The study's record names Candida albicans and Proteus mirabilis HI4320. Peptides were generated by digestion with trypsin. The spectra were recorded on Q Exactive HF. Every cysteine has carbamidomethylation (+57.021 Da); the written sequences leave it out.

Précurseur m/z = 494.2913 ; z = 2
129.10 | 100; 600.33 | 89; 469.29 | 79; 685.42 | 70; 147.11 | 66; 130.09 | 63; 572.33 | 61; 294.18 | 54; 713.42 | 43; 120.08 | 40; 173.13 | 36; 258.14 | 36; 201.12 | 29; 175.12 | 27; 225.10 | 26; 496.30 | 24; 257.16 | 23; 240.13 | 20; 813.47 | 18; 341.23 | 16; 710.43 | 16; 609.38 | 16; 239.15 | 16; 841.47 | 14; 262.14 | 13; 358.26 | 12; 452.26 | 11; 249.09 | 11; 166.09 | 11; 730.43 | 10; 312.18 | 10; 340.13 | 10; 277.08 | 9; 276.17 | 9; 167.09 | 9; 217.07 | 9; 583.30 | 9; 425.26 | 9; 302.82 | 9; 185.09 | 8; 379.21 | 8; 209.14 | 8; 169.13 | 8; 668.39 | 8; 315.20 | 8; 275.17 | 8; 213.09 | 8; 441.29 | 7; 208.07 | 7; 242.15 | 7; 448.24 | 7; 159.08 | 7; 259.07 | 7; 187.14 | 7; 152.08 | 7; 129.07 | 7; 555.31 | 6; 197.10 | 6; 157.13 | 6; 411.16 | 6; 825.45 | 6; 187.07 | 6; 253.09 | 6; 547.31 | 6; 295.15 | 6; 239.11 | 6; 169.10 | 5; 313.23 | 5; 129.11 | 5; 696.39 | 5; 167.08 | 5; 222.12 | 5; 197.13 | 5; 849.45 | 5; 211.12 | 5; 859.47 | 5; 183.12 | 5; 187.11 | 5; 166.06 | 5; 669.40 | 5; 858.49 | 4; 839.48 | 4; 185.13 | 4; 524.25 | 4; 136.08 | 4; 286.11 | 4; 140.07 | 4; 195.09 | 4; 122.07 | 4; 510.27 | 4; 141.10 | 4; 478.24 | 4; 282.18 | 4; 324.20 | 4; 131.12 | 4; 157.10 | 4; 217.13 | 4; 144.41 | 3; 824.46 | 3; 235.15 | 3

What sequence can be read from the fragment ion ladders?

Precursor: m/z 494.2913; charge: 2+; neutral mass: 986.568 Da.

b ladder as read from the N-terminus, with a proton (1.007) as the base:
b(n) 341.23: +340.22 = a gap of unknown composition
b(n) 469.29: +128.06 = Q
b(n) 600.33: +131.04 = M
b(n) 713.42: +113.09 = L/I
b(n) 841.47: +128.05 = Q
The last b ion falls 128.09 short of MH+ minus water, which corresponds to K

From these steps alone: [340.22]QMLQK. Leu and Ile weigh the same, so both are written L.

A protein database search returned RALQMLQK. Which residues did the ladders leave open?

RAL weighs 340.222, for the gap of 340.22.
Calculated mass 986.570 Da; observed 986.568 Da.

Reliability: 0.95
Peak identities:
147.11 y1
275.17 y2
341.23 b3
469.29 b4
235.15 b4(2+)
600.33 b5
713.42 b6
841.47 b7
129.10 y1-18
130.09 y1-17
257.16 y2-18
258.14 y2-17
211.12 b2-17
324.20 b3-17
452.26 b4-17
583.30 b5-17
696.39 b6-17
129.11 a1
313.23 a3
441.29 a4
572.33 a5
685.42 a6
813.47 a7
Looks chimeric with: M(ox)ETIAIHR, charge 2, m/z 493.76; its peaks: y1 175.12, b2 277.08, y2 312.18, y3 425.26, y4 496.30, y5 609.38, y6 710.43, y7 839.48